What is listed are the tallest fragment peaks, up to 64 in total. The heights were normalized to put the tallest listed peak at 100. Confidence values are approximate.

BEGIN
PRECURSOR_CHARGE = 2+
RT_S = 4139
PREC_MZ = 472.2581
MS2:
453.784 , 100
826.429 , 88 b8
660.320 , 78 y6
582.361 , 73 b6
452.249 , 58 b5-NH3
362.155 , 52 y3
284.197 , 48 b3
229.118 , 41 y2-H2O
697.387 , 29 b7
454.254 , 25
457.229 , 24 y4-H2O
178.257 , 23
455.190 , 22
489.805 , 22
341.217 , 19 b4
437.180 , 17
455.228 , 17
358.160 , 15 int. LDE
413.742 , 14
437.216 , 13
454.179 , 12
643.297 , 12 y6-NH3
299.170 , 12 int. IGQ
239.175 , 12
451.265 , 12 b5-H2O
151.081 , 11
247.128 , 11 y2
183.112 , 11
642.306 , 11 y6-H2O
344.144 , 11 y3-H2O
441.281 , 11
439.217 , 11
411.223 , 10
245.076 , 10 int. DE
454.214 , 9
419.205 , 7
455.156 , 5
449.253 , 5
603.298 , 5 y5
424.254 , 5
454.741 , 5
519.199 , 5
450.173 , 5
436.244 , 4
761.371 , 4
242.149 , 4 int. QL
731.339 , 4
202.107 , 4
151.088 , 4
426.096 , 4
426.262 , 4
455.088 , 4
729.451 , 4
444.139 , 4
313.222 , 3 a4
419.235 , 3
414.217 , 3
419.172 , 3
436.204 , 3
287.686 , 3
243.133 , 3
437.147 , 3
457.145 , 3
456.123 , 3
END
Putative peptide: GLIGQLDEV [99%]
Mods: none | Formula: C41H70N10O15 | Precursor error: -0.6 ppm | Matched intensity: 58% | Bonds covered: 5 of 8 | From protein: BAG family molecular chaperone regulator 5 (BAG5, Q9UL15) | Stretches of unproven order: G1-I3, Q5-L6

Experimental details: Sample from Homo sapiens. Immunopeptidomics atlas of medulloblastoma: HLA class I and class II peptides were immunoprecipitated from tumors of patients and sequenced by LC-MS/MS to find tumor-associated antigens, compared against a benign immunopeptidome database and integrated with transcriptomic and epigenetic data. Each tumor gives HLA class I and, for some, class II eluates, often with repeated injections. Sample conditions: material: brain tumor tissue; clinical group: medulloblastoma; extract: HLA class I immunoprecipitation (W6/32). No protease was added before measurement. For these measurements the instrument was Orbitrap Fusion Lumos and fragmentation was done by CID.